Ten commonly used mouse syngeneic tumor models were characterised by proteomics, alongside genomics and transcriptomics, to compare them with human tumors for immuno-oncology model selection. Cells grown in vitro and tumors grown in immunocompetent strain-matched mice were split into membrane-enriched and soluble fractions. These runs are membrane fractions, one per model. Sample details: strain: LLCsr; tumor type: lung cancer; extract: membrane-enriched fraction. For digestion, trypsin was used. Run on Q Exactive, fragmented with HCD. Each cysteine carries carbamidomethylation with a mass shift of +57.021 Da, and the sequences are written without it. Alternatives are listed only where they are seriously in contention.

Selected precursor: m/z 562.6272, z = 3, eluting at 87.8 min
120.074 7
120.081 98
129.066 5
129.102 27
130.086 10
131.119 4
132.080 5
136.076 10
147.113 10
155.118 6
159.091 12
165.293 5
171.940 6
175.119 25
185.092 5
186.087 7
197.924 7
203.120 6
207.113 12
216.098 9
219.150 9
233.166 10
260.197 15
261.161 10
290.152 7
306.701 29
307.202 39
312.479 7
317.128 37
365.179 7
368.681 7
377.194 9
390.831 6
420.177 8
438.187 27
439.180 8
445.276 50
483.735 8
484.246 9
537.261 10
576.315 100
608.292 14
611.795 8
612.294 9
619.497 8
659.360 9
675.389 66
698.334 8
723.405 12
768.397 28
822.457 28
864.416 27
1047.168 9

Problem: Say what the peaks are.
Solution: 147.113: y1 | 260.197: y2 | 445.276: y4 | 576.315: y5 | 675.389: y6 | 822.457: y7 | 438.187: b3 | 537.261: b4 | 608.292: b5 | 368.681: b6++ | 864.416: b7 | 129.102: y1-H2O | 130.086: y1-NH3 | 420.177: b3-H2O | 612.294: b10-H2O++ | 186.087: int(GQ) | 317.128: int(MGQ) | 120.081: immonium F | 159.091: immonium W

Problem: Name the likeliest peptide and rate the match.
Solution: WNHVAQQFVMGQLK, 0.99

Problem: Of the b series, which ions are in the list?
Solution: b3, b4, b5, b6 and b7.